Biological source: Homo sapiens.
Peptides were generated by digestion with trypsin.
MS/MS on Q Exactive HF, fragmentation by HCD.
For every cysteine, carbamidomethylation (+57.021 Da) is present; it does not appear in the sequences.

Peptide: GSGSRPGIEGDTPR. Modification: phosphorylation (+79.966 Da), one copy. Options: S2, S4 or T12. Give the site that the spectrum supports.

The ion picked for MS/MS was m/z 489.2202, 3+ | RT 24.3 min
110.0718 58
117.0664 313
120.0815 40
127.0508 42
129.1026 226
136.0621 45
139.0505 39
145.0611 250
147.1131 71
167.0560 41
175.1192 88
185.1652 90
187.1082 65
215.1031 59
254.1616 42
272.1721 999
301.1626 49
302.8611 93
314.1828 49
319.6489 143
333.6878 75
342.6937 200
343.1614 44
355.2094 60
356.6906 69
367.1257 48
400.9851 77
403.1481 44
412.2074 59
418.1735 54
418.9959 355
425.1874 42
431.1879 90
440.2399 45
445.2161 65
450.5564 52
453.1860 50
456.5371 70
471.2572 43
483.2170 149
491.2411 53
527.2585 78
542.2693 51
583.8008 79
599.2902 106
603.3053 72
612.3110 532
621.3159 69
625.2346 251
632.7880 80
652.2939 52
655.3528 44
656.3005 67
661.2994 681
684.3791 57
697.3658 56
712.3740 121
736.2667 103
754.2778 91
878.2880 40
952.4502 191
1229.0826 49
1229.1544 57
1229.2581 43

The peptide is GSGSRPGIEGDT(ph)PR, with the modification on T12. The ions b7 at 599.2902, y5 at 625.2346 and b8 at 712.3740 fit T12 and not S4. For b2 at 145.0611, y5 at 625.2346 and y12^2+ at 661.2994, T12 gives a match and placement on S2 gives none.

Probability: 99%
Peak assignments: 117.0664 [a2], 127.0508 [b2-H2O], 145.0611 [b2], 175.1192 [y1], 254.1616 [y2-H2O], 272.1721 [y2], 301.1626 [int(GSR)], 355.2094 [y3-H3PO4], 356.6906 [b8^2+], 412.2074 [b9-H2O^2+], 445.2161 [b5], 453.1860 [y3], 483.2170 [p-H2O^3+], 527.2585 [y5-H3PO4], 542.2693 [b6], 583.8008 [y11-H3PO4^2+], 599.2902 [b7], 612.3110 [y12-H3PO4^2+], 625.2346 [y5], 632.7880 [y11^2+], 652.2939 [y12-H2O^2+], 656.3005 [y6-H3PO4], 661.2994 [y12^2+], 684.3791 [a8], 712.3740 [b8], 736.2667 [y6-H2O], 754.2778 [y6]